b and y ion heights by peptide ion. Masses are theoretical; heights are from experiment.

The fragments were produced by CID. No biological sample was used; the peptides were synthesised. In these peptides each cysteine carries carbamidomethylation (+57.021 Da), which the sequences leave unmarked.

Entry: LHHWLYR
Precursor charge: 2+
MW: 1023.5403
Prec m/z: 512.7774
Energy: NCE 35
#mass  intensity %  Ion
251.150  67  b2
287.648  1  b4^2
319.176  1  y4^2
338.182  5  y2
344.190  1  b5^2
388.209  48  b3
425.722  1  b6^2
451.266  8  y3
456.235  38  y6^2
574.288  3  b4
637.346  45  y4
687.373  4  b5
774.405  100  y5
850.436  3  b6
911.464  1  y6

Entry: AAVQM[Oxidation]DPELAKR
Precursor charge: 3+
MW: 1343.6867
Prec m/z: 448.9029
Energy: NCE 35
#mass  intensity %  Ion
143.081  5  b2
152.111  1  y2^2
175.119  1  y1
187.629  1  y3^2
242.150  7  b3
244.171  2  y4^2
303.214  1  y2
308.692  1  y5^2
357.219  45  y6^2
370.208  2  b4
374.251  2  y3
414.732  8  y7^2
487.335  2  y4
488.250  36  y8^2
517.244  2  b5
552.279  48  y9^2
585.795  1  b11^2
601.814  100  y10^2
616.378  1  y5
632.271  12  b6
637.332  8  y11^2
713.430  7  y6
729.324  1  b7
828.457  1  y7
858.366  1  b8
971.450  1  b9
975.493  1  y8
1042.487  1  b10

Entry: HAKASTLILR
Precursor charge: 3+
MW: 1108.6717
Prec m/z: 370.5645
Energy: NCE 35
#mass  intensity %  Ion
169.103  2  b3^2
175.119  8  y1
201.147  4  y3^2
204.621  3  b4^2
209.103  8  b2
248.137  4  b5^2
257.689  6  y4^2
288.203  44  y2
298.661  3  b6^2
308.213  3  y5^2
337.198  36  b3
355.203  11  b7^2
387.248  1  y7^2
401.287  100  y3
408.235  4  b4
411.745  8  b8^2
451.295  4  y8^2
468.287  4  b9^2
486.814  19  y9^2
495.267  6  b5
514.371  44  y4
596.315  3  b6
615.419  7  y5
702.451  1  y6
709.399  3  b7
773.488  3  y7
822.483  1  b8

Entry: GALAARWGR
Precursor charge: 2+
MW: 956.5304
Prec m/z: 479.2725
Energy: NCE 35
#mass  intensity %  Ion
175.119  32  y1
232.140  16  y2
242.150  65  b3
287.664  6  y4^2
313.187  24  b4
323.183  11  y5^2
358.701  38  y6^2
384.224  20  b5
415.243  59  y7^2
418.220  100  y3
450.762  28  y8^2
540.325  57  b6
574.321  12  y4
645.358  23  y5
716.395  25  y6
726.405  15  b7
783.426  70  b8
829.479  6  y7